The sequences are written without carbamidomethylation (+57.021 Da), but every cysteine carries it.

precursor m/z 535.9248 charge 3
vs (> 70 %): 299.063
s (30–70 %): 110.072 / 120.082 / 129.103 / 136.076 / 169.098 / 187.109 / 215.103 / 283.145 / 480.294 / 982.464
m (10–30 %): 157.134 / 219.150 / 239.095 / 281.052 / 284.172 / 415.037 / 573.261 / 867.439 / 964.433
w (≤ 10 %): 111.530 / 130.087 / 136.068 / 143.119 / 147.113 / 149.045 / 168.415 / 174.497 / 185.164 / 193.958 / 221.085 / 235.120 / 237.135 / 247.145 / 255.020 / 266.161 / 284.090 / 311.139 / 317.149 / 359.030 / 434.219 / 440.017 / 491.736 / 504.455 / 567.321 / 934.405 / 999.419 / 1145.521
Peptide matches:
1. VDVFYN(deam)GENSPVHK [high]
Modifications: deamidation on N6
Molecular formula: C72H104N18O24
Calculated monoisotopic mass: 1604.7471 Da
Error: +3.4 ppm
Intensity explained: 65%
Backbone bonds with an ion: 8 of 13
Protein: Mitochondrial translation release factor in rescue (MTRFR, Q9H3J6)
Location: 116-129
Taxon: Homo sapiens
Observed mass: 1604.753 Da
Stretches of unproven order: V1-D2, V3-F4, G7-N9, P11-V12
Identified fragments: [(982.464, "y9"), (120.082, "Imm-F"), (215.103, "b2"), (283.145, "int(FY-CO)"), (129.103, "y1-H2O"), (136.076, "Imm-Y"), (187.109, "a2"), (480.294, "y4"), (110.072, "Imm-H"), (219.150, "int(VF-CO)"), (284.172, "y2"), (573.261, "y10++"), (867.439, "y8"), (964.433, "y9-H2O"), (491.736, "y9++"), (266.161, "y2-H2O"), (247.145, "int(VF)"), (1145.521, "y10"), (147.113, "y1"), (567.321, "y5"), (237.135, "int(VH)"), (311.139, "int(FY)"), (434.219, "y8++"), (130.087, "y1-NH3")]

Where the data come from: Sample: Homo sapiens. Proteins were proteolysed with trypsin. Ion dissociation was performed by HCD.